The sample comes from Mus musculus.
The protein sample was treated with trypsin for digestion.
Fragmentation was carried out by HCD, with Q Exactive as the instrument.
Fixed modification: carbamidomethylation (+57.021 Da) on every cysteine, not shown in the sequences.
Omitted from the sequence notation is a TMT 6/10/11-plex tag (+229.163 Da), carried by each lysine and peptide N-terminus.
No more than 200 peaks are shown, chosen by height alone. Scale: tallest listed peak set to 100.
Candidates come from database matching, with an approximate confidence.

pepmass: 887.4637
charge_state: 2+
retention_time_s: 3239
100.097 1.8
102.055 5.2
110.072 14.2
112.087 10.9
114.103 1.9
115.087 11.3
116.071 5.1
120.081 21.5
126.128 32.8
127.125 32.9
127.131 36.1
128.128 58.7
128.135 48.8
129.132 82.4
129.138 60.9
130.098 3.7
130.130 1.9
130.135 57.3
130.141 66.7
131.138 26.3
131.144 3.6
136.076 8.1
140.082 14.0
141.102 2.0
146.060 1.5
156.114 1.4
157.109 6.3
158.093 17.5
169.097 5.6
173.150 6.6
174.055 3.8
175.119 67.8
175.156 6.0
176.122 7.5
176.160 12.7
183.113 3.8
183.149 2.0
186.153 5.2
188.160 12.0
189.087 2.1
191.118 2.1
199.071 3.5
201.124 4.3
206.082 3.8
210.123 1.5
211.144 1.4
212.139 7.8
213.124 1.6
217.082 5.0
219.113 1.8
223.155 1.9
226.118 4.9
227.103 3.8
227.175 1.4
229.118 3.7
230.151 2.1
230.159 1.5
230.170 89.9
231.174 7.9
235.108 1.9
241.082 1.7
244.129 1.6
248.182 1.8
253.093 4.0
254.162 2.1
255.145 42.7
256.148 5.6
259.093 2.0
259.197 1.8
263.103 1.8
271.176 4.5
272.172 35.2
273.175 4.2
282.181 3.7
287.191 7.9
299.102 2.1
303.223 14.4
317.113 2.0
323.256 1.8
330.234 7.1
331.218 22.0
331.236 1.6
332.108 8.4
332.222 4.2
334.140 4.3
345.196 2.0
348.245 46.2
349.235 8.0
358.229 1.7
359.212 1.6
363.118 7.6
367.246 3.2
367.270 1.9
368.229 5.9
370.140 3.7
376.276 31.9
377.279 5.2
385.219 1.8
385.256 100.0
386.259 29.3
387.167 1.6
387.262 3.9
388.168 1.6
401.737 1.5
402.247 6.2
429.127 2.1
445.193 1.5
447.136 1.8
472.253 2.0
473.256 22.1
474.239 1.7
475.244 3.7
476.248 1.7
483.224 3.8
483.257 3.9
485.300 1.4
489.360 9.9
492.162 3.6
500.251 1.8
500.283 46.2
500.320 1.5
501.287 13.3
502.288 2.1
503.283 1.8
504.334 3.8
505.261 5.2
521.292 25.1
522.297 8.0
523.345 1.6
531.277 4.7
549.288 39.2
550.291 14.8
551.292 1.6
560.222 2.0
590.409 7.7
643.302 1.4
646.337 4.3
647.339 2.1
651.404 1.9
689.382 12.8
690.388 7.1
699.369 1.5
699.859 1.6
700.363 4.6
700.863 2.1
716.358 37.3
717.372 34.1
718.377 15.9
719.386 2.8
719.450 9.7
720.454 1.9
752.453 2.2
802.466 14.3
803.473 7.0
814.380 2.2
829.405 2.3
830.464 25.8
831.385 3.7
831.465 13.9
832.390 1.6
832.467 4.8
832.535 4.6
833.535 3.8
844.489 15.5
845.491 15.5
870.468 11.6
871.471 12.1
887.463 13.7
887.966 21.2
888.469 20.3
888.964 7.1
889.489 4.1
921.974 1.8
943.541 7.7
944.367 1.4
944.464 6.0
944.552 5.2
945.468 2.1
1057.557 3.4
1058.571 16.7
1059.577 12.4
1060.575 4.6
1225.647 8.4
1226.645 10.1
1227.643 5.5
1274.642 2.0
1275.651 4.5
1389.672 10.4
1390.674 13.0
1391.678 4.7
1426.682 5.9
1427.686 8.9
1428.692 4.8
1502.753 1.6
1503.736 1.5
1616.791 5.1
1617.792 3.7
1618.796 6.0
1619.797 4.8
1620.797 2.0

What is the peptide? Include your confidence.
TW[+31.9898]PAIIDTDDLPR (confidence 90%)

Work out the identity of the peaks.
y1 +R (175.12); y2 +P (272.17); y3 +L (385.26); y4 +D (500.28); y6 +TD (716.36); y7 +D (831.39); y8 +I (944.46); y9 +I (1057.56); y11 +PA (1225.65); b1 +T (331.22); b2 +W[+31.9898] (549.29); b3 +P (646.34); b4 +A (717.37); b5 +I (830.46); b6 +I (943.54); b7 +D (1058.57); b9 +TD (1274.64); b10 +D (1389.67); b11 +L (1502.75); y1-H2O (157.11); y1-NH3 (158.09); y2-H2O (254.16); y2-NH3 (255.15); y3-H2O (367.25); y3-NH3 (368.23); y4-NH3 (483.26); y12-NH3 (1426.68); b2-H2O (531.28); b4-H2O (699.37); a1 (303.22); a2 (521.29); a4 (689.38); a5 (802.47); p 2+ (887.46); PA-CO internal (141.10); PA internal (169.10); LP-CO internal (183.15); DT-CO internal (189.09); DT-H2O internal (199.07); ID-CO internal (201.12); LP internal (211.14); DT internal (217.08); II internal (227.18); ID internal (229.12); PAI internal (282.18); DTD internal (332.11); W[+31.9898]PA internal (387.17); IDTD internal (445.19); DTDD internal (447.14); W[+31.9898]PAI internal (500.25); imm. R-NH3 (112.09); tag ion (230.17); reporter (126.13); reporter (127.13); reporter (127.13); reporter (128.13); reporter (128.14); reporter (129.13); reporter (129.14); reporter (130.13); reporter (130.14); reporter (130.14); reporter (131.14); reporter (131.14); y1 isotope (176.12); tag ion isotope (231.17); y2-NH3 isotope (256.15); y2 isotope (273.18); b1 isotope (332.22); y3 isotope (386.26); y3 2nd isotope (387.26); y4 isotope (501.29); y4 2nd isotope (502.29); a2 isotope (522.30); b2 isotope (550.29); b2 2nd isotope (551.29); b3 isotope (647.34); a4 isotope (690.39); b4 isotope (718.38); b4 2nd isotope (719.39); a5 isotope (803.47); b5 isotope (831.47); y7 isotope (832.39); b5 2nd isotope (832.47); p 2+ isotope (887.97); p 2+ 2nd isotope (888.47); p 2+ 3rd isotope (888.96); b6 isotope (944.55); y8 isotope (945.47); b7 isotope (1059.58); b7 2nd isotope (1060.58); y11 isotope (1226.65); y11 2nd isotope (1227.64); b10 isotope (1390.67); b10 2nd isotope (1391.68); y12-NH3 isotope (1427.69); y12-NH3 2nd isotope (1428.69)

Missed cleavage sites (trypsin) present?
There are none.